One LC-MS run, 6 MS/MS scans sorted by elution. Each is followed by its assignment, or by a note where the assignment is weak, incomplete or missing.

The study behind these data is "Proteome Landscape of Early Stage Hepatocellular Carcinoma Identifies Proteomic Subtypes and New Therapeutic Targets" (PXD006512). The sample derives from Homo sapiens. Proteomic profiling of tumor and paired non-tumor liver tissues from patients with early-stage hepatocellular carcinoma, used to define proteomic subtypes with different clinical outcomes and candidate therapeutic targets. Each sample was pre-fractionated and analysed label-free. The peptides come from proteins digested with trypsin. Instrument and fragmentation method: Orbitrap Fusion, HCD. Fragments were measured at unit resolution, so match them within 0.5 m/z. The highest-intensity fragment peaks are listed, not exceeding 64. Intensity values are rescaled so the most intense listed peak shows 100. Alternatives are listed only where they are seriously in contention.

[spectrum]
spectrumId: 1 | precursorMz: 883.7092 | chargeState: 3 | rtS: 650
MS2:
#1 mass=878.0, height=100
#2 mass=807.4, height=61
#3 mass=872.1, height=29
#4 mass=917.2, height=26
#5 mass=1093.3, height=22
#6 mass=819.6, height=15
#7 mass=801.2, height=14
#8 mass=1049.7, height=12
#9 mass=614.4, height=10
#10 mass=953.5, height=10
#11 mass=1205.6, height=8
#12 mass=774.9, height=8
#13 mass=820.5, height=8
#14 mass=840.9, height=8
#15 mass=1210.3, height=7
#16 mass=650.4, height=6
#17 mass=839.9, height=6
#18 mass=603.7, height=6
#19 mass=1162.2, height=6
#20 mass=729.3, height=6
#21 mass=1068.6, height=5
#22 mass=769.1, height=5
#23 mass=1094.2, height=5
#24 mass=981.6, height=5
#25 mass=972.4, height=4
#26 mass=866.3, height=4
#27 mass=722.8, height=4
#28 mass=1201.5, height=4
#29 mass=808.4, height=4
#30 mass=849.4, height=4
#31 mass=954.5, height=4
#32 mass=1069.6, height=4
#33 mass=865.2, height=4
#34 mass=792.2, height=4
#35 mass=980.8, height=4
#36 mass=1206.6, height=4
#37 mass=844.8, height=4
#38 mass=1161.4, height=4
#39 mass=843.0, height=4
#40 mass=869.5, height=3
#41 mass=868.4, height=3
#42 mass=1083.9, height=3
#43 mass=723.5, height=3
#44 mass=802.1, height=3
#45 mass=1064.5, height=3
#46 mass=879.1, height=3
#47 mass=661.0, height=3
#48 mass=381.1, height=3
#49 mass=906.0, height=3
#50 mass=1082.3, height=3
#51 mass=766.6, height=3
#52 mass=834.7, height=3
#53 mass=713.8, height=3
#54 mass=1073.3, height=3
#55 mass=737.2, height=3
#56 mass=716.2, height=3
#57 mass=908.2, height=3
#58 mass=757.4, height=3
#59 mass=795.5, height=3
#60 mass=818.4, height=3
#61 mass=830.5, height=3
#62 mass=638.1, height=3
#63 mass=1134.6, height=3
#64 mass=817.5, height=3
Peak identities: no assignments
First choice: no reliable match

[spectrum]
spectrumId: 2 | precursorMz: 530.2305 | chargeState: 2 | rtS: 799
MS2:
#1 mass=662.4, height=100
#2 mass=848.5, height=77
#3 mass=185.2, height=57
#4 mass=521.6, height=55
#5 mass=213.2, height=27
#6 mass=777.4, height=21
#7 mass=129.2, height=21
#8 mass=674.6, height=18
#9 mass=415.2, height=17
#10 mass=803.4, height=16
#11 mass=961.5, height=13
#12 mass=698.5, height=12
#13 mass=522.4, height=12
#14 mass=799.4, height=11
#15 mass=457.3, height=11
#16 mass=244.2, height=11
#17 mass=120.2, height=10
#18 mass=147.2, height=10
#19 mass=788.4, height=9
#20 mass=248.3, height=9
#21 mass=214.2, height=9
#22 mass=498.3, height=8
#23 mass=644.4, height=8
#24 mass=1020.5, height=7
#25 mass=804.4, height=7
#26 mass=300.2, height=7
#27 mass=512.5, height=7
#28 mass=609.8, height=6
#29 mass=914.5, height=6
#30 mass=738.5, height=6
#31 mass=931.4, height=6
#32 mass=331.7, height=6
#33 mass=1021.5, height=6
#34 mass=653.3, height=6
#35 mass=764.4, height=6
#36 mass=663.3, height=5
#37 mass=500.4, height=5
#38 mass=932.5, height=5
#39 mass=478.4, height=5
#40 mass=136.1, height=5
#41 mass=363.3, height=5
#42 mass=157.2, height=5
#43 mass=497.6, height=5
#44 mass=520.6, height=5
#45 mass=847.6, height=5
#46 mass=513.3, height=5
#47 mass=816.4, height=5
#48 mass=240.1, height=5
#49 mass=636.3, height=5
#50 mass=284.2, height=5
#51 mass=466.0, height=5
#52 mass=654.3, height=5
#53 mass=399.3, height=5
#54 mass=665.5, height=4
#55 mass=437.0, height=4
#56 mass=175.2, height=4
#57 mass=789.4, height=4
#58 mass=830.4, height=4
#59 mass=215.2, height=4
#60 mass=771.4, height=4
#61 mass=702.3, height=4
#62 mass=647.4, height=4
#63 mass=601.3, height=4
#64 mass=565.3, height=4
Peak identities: 129.2 y1-18, 136.1 imm(Y), 147.2 y1, 240.1 b2-17, 244.2 y2, 457.3 y7-18^2, 521.6 p-18^2, 636.3 b5-17, 653.3 b5, 788.4 a6, 799.4 b6-17, 803.4 y6, 804.4 y6 iso1, 816.4 b6, 914.5 y7-17, 931.4 y7
First choice: QQMENYPK, carrying a sodium ion in place of a proton (+21.982 Da) at an undetermined site, highly likely, 90%

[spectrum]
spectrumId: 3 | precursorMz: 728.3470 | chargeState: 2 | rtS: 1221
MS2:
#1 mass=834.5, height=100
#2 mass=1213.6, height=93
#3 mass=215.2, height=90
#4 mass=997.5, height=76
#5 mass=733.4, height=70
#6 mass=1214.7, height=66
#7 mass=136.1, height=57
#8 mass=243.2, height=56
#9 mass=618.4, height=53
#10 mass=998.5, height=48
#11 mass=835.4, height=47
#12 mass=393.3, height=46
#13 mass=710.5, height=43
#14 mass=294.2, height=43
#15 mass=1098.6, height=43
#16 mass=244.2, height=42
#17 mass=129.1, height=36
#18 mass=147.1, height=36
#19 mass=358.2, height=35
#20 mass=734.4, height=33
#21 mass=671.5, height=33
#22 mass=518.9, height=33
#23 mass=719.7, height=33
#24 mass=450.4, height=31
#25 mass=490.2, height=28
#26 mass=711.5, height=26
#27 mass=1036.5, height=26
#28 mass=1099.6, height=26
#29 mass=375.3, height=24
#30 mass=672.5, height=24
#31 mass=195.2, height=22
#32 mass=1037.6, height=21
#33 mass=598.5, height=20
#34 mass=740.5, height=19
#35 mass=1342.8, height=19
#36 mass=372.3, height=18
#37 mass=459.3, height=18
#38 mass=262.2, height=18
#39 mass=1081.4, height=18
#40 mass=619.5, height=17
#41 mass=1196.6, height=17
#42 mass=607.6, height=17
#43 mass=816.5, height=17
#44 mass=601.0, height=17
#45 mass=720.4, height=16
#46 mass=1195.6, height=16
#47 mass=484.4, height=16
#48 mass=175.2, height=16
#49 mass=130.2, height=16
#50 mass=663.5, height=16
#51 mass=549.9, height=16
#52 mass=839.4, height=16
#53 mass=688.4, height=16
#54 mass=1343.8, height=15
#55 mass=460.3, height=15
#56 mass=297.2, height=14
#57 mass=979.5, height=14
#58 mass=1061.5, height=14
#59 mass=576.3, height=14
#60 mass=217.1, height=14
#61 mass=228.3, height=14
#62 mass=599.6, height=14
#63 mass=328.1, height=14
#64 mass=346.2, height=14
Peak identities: 129.1 y1-18, 136.1 imm(Y), 147.1 y1, 215.2 a2, 243.2 b2, 262.2 y2, 358.2 b3, 375.3 y3, 459.3 b4, 490.2 y4, 549.9 y9^2, 607.6 y10^2, 618.4 y5, 619.5 y5 iso1, 719.7 p-18^2, 733.4 y6, 734.4 y6 iso1, 816.5 y7-18, 834.5 y7, 835.4 y7 iso1, 979.5 y8-18, 997.5 y8, 998.5 y8 iso1, 1081.4 b9, 1098.6 y9, 1099.6 y9 iso1, 1195.6 y10-18, 1196.6 y10-17, 1213.6 y10, 1214.7 y10 iso1, 1342.8 y11, 1343.8 y11 iso1
First choice: LEDTYTN(deam)KDLDK, almost certain, 99%
PTMs: deamidation on N7 | Intensity explained: 64%

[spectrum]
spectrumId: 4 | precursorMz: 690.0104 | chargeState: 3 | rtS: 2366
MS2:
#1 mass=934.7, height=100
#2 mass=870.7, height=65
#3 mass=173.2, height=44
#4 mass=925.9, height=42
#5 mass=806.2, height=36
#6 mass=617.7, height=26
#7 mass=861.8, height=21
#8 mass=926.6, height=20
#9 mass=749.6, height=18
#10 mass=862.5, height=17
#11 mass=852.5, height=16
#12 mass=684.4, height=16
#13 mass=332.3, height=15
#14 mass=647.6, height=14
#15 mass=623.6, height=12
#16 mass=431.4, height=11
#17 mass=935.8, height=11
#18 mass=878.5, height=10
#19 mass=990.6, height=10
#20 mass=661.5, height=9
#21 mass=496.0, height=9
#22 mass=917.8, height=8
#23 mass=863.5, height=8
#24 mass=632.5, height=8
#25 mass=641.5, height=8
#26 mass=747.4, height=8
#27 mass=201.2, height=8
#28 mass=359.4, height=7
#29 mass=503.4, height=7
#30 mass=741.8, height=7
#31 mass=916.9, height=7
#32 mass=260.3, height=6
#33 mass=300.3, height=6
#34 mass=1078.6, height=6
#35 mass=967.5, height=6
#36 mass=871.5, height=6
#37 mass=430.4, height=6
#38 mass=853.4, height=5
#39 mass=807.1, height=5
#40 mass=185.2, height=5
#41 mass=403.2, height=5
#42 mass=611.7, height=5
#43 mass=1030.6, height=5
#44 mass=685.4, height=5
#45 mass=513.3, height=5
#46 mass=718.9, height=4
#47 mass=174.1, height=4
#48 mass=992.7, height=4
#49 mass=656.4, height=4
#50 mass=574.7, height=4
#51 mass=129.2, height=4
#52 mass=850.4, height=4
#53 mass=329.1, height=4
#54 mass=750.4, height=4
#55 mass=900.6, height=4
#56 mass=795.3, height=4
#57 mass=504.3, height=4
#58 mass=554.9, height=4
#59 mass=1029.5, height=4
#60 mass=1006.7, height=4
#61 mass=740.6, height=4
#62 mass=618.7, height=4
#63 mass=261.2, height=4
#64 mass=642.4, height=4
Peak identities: 129.2 y1-18, 173.2 a2, 201.2 b2, 329.1 b3, 496.0 y8^2, 503.4 y4, 623.6 y15^3, 632.5 y5, 661.5 b11^2, 684.4 p-18^3, 718.9 b12^2, 747.4 y6, 749.6 y12^2, 806.2 y13^2, 850.4 b7, 861.8 y14-18^2, 862.5 y7, 863.5 y7 iso1, 870.7 y14^2, 925.9 y15-18^2 or y15-17^2, 934.7 y15^2, 990.6 y8, 1078.6 b9
First choice: SIQEIQELDKDDESLRK and a sodium ion in place of a proton (+21.982 Da), position not fixed by the fragments, highly likely, 90%

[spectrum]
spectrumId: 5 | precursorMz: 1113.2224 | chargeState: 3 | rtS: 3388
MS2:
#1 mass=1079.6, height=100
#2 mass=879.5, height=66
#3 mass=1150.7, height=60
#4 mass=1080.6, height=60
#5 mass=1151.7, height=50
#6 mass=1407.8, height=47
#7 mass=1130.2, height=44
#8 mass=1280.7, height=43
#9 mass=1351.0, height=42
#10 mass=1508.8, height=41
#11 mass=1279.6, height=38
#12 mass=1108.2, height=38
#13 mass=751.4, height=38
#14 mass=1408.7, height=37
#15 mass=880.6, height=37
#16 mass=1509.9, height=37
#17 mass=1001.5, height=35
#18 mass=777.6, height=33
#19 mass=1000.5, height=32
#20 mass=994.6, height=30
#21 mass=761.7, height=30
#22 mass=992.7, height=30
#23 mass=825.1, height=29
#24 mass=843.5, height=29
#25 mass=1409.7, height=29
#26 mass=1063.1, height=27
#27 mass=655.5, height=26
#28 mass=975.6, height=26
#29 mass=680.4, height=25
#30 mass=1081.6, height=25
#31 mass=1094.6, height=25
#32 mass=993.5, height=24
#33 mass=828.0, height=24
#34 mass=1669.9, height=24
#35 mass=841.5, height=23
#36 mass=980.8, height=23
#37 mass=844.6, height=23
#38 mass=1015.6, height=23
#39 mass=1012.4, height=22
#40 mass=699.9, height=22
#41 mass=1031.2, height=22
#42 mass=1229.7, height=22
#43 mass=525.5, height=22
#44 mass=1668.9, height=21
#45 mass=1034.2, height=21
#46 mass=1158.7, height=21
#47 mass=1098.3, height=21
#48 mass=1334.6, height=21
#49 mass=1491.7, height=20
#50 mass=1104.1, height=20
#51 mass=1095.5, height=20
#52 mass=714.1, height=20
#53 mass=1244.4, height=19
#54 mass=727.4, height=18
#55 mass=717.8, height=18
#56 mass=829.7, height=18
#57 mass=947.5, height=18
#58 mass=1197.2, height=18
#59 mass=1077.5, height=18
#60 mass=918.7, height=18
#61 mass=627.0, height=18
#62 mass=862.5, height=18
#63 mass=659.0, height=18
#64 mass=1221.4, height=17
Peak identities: 655.5 b6, 680.4 y6, 714.1 b13^2, 751.4 y7, 862.5 y8-17, 879.5 y8, 880.6 y8 iso1, 975.6 y9-17, 992.7 y9, 993.5 y9 iso1, 1000.5 b9, 1079.6 y10, 1080.6 y10 iso1, 1150.7 y11, 1151.7 y11 iso1, 1229.7 b23^2, 1279.6 y12, 1407.8 y14, 1408.7 y14 iso1, 1508.8 y15, 1509.9 y15 iso1, 1668.9 b15 or y16
First choice: KVEGQLGC(cam)KPEVTIEC(cam)TGAEASIQAGIYATR picked at isotope +1, about even, 45% / KVEGQ(deam)LGC(cam)KPEVTIEC(cam)TGAEASIQAGIYATR, less likely, 20% / none of these, less likely, 35%

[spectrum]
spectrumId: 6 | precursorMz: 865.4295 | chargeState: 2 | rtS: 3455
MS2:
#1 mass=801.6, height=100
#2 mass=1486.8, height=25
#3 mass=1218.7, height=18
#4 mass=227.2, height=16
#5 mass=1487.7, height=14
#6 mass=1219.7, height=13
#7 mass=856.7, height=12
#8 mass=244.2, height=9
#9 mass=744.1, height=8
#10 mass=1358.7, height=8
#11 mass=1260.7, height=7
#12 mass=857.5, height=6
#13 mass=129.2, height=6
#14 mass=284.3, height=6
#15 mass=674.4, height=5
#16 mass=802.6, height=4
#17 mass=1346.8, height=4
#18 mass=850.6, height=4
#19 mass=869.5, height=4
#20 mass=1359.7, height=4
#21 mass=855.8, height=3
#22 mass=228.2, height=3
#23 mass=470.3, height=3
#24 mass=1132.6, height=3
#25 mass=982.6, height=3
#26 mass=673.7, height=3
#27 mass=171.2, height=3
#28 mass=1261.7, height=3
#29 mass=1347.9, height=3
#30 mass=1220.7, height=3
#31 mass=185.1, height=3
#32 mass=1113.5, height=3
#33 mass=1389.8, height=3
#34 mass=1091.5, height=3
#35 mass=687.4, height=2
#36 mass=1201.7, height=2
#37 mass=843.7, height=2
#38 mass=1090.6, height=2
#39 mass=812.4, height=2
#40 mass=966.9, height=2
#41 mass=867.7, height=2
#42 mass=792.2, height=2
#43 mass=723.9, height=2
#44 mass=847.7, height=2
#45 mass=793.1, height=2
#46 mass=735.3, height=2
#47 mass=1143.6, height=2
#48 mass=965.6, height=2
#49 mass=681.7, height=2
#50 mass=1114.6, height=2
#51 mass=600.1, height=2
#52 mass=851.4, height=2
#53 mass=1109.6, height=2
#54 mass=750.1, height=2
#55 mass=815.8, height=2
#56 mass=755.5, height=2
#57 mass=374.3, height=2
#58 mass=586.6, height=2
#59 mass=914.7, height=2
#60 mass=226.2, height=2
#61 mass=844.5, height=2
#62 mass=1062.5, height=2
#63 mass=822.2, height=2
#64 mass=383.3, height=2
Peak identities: 226.2 y2-18, 227.2 y2-17, 244.2 y2, 470.3 y4, 687.4 b5, 744.1 b12^2, 856.7 p-18^2, 1260.7 b10, 1261.7 b10 iso1, 1389.8 b11, 1486.8 b12, 1487.7 b12 iso1
First choice: RITC(cam)RN(deam)GQWSEPPK, highly likely, 90%
PTMs: carbamidomethylation on C4 and deamidation on N6 | Intensity explained: 28%